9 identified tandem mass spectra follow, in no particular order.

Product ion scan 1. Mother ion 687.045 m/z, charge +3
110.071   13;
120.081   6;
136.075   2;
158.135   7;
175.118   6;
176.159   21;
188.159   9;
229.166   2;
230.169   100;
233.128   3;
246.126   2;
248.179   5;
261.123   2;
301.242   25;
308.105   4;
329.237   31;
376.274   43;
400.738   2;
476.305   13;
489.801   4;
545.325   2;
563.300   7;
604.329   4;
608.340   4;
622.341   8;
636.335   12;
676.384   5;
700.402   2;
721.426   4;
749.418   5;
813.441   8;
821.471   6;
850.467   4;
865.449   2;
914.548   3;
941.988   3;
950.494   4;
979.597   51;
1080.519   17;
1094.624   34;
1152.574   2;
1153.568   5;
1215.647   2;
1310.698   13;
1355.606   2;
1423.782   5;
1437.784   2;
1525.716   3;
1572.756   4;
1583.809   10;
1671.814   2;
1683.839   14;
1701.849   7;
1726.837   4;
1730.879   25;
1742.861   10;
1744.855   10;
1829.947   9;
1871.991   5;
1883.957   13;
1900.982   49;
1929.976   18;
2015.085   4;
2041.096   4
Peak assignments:
mz,ion
376.274,y1 +K(tmt)
622.341,y3 +MD
979.597,y4 +K(tmt)
1094.624,y5 +D
1310.698,y7 +TD
1423.782,y8 +I
1583.809,y9 +C(cam)
1730.879,y10 +F
329.237,b1 +(tmt)-V
476.305,b2 +F
636.335,b3 +C(cam)
749.418,b4 +I
850.467,b5 +T
1080.519,b7 +DD
1437.784,b8 +K(tmt)
1683.839,b10 +MD
604.329,y3-H2O
301.242,a1
608.340,a3
721.426,a4
308.105,int. FC(cam)
120.081,immonium F
230.169,whole tag
Leading candidate: (tmt)-VFC(cam)ITDDK(tmt)MDK(tmt) (99%)
Mods: a TMT 6/10/11-plex tag on the N-terminus, carbamidomethylation on C3, a TMT 6/10/11-plex tag on K8 and a TMT 6/10/11-plex tag on K11; Cleavages seen: 9 of 10; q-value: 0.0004

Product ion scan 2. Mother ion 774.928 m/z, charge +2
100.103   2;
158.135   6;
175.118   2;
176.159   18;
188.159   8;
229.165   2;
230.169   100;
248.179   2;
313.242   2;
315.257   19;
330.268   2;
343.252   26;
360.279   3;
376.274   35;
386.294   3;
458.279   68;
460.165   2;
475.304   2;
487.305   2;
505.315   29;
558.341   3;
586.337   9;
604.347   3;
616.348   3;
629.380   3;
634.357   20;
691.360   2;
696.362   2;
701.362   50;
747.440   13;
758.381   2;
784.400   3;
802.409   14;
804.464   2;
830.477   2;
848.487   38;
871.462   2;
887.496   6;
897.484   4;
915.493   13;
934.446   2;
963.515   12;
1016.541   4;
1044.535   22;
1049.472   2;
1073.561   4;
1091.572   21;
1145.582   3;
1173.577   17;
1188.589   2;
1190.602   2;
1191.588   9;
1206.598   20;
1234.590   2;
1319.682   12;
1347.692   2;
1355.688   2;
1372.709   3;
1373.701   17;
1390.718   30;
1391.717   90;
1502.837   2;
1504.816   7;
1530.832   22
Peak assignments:
mz,ion
376.274,y1 +K(tmt)
505.315,y2 +E
634.357,y3 +E
747.440,y4 +L
848.487,y5 +T
963.515,y6 +D
1091.572,y7 +Q
1206.598,y8 +D
343.252,b1 +(tmt)-L
458.279,b2 +D
586.337,b3 +Q
701.362,b4 +D
802.409,b5 +T
915.493,b6 +L
1044.535,b7 +E
1173.577,b8 +E
487.305,y2-H2O
616.348,y3-H2O
830.477,y5-H2O
1073.561,y7-H2O
1188.589,y8-H2O
784.400,b5-H2O
897.484,b6-H2O
315.257,a1
558.341,a3
887.496,a6
1016.541,a7
1145.582,a8
460.165,int. DQDT
230.169,whole tag
Leading candidate: (tmt)-LDQDTLEEK(tmt) (99%)
Mods: a TMT 6/10/11-plex tag on the N-terminus and a TMT 6/10/11-plex tag on K9; Cleavages seen: 8 of 8; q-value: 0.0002; Source protein: Actin-interacting protein 1 (NEMVEDRAFT_v1g164461, A7RZB4)

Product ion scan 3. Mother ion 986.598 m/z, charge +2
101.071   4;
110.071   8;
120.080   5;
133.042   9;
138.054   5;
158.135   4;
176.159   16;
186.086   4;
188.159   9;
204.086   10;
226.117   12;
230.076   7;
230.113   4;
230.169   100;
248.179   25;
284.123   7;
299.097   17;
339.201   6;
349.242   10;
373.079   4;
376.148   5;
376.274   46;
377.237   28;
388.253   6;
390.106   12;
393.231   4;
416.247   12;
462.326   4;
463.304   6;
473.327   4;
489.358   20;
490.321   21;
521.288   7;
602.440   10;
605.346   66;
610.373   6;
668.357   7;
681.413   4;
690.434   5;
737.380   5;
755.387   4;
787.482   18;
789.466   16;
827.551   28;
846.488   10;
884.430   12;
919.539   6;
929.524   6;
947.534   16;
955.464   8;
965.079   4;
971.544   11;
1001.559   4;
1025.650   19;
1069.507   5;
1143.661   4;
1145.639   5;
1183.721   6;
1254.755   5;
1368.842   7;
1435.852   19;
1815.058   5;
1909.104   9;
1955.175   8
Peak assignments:
mz,ion
376.274,y1 +K(tmt)
489.358,y2 +L
602.440,y3 +I
827.551,y5 +PQ
1025.650,y7 +PT
1183.721,y9 +GT
1254.755,y10 +A
377.237,b1 +(tmt)-F
490.321,b2 +I
605.346,b3 +D
789.466,b5 +IA
846.488,b6 +G
947.534,b7 +T
1145.639,b9 +PT
929.524,b7-H2O
349.242,a1
462.326,a2
919.539,a7
226.117,int. PQ
230.113,int. AGT
339.201,int. PQI
101.071,immonium Q
120.080,immonium F
230.169,whole tag
Leading candidate: (tmt)-FIDIAGTPTPQILK(tmt) (99%)
Mods: a TMT 6/10/11-plex tag on the N-terminus and a TMT 6/10/11-plex tag on K14; Cleavages seen: 11 of 13; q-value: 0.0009; Source protein: Nitric oxide synthase (NEMVEDRAFT_v1g110599, A7SA75)

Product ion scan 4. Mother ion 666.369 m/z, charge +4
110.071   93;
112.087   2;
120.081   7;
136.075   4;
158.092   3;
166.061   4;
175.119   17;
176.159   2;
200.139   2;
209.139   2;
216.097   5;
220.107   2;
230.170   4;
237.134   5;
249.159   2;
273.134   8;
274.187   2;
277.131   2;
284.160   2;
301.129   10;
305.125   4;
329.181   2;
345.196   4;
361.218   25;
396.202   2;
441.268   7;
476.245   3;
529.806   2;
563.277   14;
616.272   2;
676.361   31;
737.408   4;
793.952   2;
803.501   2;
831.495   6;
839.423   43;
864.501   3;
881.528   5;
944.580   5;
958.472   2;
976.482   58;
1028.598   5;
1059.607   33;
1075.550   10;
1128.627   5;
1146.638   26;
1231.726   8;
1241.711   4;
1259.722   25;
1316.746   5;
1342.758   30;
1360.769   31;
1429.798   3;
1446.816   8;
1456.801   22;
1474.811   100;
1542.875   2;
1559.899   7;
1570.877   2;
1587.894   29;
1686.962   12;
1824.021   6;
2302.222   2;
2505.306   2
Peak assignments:
mz,ion
175.119,y1 +R
274.187,y2 +V
361.218,y3 +S
476.245,y4 +D
563.277,y5 +S
676.361,y6 +L
839.423,y7 +Y
976.482,y8 +H
1075.550,y9 +V
345.196,b1 +(tmt)-D
831.495,b3 +K(tmt)E
944.580,b4 +L
1059.607,b5 +D
1146.638,b6 +S
1259.722,b7 +L
1360.769,b8 +T
1474.811,b9 +N
1587.894,b10 +I
1686.962,b11 +V
1824.021,b12 +H
2302.222,b16
158.092,y1-NH3
273.134,y5-H2O²⁺
958.472,y8-H2O
1128.627,b6-H2O
1241.711,b7-H2O
1342.758,b8-H2O
1456.801,b9-H2O
1570.877,b10-NH3
803.501,a3
1231.726,a7
1446.816,a9
1559.899,a10
209.139,int. VH-CO
216.097,int. TN
237.134,int. VH
301.129,int. HY
329.181,int. LTN
110.071,immonium H
112.087,immonium R-NH3
136.075,immonium Y
230.170,whole tag
Leading candidate: (tmt)-DK(tmt)ELDSLTNIVHYLSDSVR (99%)
Mods: a TMT 6/10/11-plex tag on the N-terminus and a TMT 6/10/11-plex tag on K2; Cleavages seen: 17 of 18; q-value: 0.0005; Source protein: Uncharacterized protein (NEMVEDRAFT_v1g243073, A7S5V7)

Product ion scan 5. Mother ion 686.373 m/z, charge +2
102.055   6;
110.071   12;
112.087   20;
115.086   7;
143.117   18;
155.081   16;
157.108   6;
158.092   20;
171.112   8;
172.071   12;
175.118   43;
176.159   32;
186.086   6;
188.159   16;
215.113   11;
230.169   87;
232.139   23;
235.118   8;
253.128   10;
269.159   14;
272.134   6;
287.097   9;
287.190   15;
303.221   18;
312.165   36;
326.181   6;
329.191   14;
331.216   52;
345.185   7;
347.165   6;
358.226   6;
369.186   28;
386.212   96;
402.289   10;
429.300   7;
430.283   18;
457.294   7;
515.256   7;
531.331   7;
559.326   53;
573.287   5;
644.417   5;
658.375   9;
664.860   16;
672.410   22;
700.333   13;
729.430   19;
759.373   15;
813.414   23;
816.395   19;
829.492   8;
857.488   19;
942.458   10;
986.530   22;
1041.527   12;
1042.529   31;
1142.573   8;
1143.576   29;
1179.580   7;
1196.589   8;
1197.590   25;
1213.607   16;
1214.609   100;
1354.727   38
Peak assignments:
mz,ion
175.118,y1 +R
232.139,y2 +G
329.191,y3 +P
386.212,y4 +G
515.256,y5 +E
700.333,y7 +GQ
813.414,y8 +L
942.458,y9 +E
1041.527,y10 +V
331.216,b1 +(tmt)-T
430.283,b2 +V
559.326,b3 +E
672.410,b4 +L
729.430,b5 +G
857.488,b6 +Q
986.530,b7 +E
157.108,y1-H2O
158.092,y1-NH3
215.113,y2-NH3
312.165,y3-NH3
369.186,y4-NH3
303.221,a1
402.289,a2
531.331,a3
644.417,a4
829.492,a6
143.117,int. LG-CO
155.081,int. GP
171.112,int. LG
186.086,int. GQ
102.055,immonium E
112.087,immonium R-NH3
230.169,whole tag
Leading candidate: (tmt)-TVELGQEGPGR (99%)
Mods: a TMT 6/10/11-plex tag on the N-terminus; Cleavages seen: 10 of 10; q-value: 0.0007; Source protein: PLAT domain-containing protein (NEMVEDRAFT_v1g60205, A7RES4)

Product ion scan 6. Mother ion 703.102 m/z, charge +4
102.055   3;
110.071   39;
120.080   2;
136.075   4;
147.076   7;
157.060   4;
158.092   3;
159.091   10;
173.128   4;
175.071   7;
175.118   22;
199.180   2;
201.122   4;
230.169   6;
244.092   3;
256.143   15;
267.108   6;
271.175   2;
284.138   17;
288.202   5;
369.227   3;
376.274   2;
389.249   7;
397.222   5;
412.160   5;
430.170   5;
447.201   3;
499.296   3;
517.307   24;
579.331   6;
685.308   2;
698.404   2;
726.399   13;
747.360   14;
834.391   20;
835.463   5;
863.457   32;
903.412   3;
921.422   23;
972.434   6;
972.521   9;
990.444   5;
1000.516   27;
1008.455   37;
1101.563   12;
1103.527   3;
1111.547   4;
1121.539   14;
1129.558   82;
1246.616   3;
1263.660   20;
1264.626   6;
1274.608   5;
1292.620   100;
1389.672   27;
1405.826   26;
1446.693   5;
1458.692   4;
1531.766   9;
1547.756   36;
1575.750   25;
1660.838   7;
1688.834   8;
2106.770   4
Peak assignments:
mz,ion
175.118,y1 +R
288.202,y2 +I
389.249,y3 +T
517.307,y4 +Q
747.360,y6 +DD
834.391,y7 +S
921.422,y8 +S
1008.455,y9 +S
1121.539,y10 +L
579.331,b3 +(tmt)-TTF
726.399,b4 +F
863.457,b5 +H
1000.516,b6 +H
1129.558,b7 +E
1292.620,b8 +Y
1389.672,b9 +P
1575.750,b10 +W
1688.834,b11 +I
158.092,y1-NH3
271.175,y2-NH3
499.296,y4-H2O
903.412,y8-H2O
990.444,y9-H2O
1103.527,y10-H2O
1111.547,b7-H2O
1274.608,b8-H2O
698.404,a4
835.463,a5
972.521,a6
1101.563,a7
1264.626,a8
1547.756,a10
1660.838,a11
147.076,int. SS-CO
157.060,int. SS-H2O
173.128,int. LS-CO
175.071,int. SS
201.122,int. LS
244.092,int. DQ
256.143,int. PW-CO
267.108,int. HE
284.138,int. PW
397.222,int. PWI
412.160,int. HEY-H2O
430.170,int. HEY
447.201,int. YPW
102.055,immonium E
110.071,immonium H
120.080,immonium F
136.075,immonium Y
159.091,immonium W
230.169,whole tag
Leading candidate: (tmt)-TTFFHHEYPWILSSSDDQTIR (99%)
Mods: a TMT 6/10/11-plex tag on the N-terminus; Cleavages seen: 17 of 20; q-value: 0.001; Source protein: Coatomer subunit alpha (NEMVEDRAFT_v1g187173, A7S9A4)

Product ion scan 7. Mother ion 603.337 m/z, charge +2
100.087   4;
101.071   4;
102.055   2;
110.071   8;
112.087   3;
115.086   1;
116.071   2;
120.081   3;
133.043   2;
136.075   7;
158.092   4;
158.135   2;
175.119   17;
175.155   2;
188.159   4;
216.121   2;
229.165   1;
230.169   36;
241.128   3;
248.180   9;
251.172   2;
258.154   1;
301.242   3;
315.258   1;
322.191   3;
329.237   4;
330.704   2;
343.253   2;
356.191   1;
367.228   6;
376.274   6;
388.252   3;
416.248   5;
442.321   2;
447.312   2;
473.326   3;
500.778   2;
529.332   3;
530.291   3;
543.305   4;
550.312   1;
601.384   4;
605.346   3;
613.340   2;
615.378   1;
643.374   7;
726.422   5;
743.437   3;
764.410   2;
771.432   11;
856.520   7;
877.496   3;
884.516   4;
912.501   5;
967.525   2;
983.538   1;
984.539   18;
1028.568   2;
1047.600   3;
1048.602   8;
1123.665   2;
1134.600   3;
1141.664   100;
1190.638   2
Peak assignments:
mz,ion
175.119,y1 +R
416.248,b1 +(tmt)-W
529.332,b2 +L
643.374,b3 +N
771.432,b4 +Q
884.516,b5 +I
158.092,y1-NH3
258.154,y2-CH4SO
613.340,y5-CH4SO
726.422,y6-CH4SO
388.252,a1
615.378,a3
743.437,a4
856.520,a5
101.071,immonium Q
112.087,immonium R-NH3
230.169,whole tag
Leading candidate: (tmt)-WLNQIM(ox)R (90%)
Mods: a TMT 6/10/11-plex tag on the N-terminus and oxidation on M6; Cleavages seen: 6 of 6; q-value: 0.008; Source protein: Uncharacterized protein (NEMVEDRAFT_v1g241557, A7RYG4)

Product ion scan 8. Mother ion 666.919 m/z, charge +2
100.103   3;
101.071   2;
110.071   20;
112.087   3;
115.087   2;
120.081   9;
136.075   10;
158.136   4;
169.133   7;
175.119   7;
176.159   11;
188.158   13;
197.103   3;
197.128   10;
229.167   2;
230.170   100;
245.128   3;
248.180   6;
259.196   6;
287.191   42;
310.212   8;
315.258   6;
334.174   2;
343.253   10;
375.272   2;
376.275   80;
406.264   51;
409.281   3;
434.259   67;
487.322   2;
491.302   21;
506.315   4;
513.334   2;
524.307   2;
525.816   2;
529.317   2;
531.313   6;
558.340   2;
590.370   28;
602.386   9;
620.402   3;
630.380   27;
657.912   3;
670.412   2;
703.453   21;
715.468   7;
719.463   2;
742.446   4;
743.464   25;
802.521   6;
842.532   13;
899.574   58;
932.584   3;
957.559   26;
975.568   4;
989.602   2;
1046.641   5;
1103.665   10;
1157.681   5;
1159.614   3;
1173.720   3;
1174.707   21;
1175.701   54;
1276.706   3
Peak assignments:
mz,ion
376.275,y1 +K(tmt)
491.302,y2 +D
590.370,y3 +V
703.453,y4 +I
802.521,y5 +V
899.574,y6 +P
1046.641,y7 +F
287.191,b1 +(tmt)-G
434.259,b2 +F
531.313,b3 +P
630.380,b4 +V
743.464,b5 +I
842.532,b6 +V
957.559,b7 +D
259.196,a1
406.264,a2
602.386,a4
715.468,a5
657.912,p-H2O²⁺
169.133,int. PV-CO
197.128,int. PV
245.128,int. FP
310.212,int. PVI
409.281,int. PVIV
524.307,int. PVIVD
120.081,immonium F
230.170,whole tag
Leading candidate: (tmt)-GFPVIVDK(tmt) (99%)
Mods: a TMT 6/10/11-plex tag on the N-terminus and a TMT 6/10/11-plex tag on K8; Cleavages seen: 7 of 7; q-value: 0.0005; Source protein: Chloride channel protein (NEMVEDRAFT_v1g216752, A7SSG7)

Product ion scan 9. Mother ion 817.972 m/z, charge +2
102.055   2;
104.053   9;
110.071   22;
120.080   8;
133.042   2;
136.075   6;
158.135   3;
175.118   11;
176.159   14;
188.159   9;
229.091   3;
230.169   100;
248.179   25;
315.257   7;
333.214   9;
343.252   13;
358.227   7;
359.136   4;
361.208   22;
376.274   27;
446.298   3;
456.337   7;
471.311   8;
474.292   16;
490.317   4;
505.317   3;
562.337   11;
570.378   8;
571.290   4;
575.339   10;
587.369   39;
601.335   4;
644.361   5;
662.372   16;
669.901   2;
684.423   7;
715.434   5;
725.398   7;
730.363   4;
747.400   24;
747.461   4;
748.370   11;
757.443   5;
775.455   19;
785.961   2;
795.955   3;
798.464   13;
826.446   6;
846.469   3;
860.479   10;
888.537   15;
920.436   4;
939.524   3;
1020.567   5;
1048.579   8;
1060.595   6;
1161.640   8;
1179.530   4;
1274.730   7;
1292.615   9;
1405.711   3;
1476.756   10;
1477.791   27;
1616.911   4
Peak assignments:
mz,ion
376.274,y1 +K(tmt)
490.317,y2 +N
587.369,y3 +P
747.400,y4 +C(cam)
860.479,y5 +I
1060.595,y7 +SL
1161.640,y8 +T
1274.730,y9 +L
361.208,b1 +(tmt)-M
474.292,b2 +L
575.339,b3 +T
662.372,b4 +S
775.455,b5 +L
888.537,b6 +I
644.361,b4-H2O
757.443,b5-H2O
333.214,a1
446.298,a2
747.461,a5
104.053,immonium M
133.042,immonium C(cam)
230.169,whole tag
Leading candidate: (tmt)-MLTSLIC(cam)PNK(tmt) (99%)
Mods: a TMT 6/10/11-plex tag on the N-terminus, carbamidomethylation on C7 and a TMT 6/10/11-plex tag on K10; Cleavages seen: 9 of 9; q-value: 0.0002; Source protein: Histone-lysine N-methyltransferase SMYD3 (NEMVEDRAFT_v1g214071, A7SLD5)

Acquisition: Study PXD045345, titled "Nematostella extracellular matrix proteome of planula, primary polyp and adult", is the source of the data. Organism: Nematostella vectensis. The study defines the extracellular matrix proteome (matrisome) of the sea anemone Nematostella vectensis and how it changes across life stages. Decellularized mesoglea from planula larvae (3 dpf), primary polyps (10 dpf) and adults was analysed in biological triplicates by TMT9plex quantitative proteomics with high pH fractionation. Mesoglea decellularized with N-lauryl-sarcosinate and water washes; proteins solubilized in 1 M DTT at 90 °C, TCA precipitated, SP3 trypsin digestion, TMT10plex labelling pooled as TMT9plex, offline high pH RP fractionation, LC-MS/MS on Q Exactive. Proteins were proteolysed with trypsin. The instrument in this experiment was Q Exactive.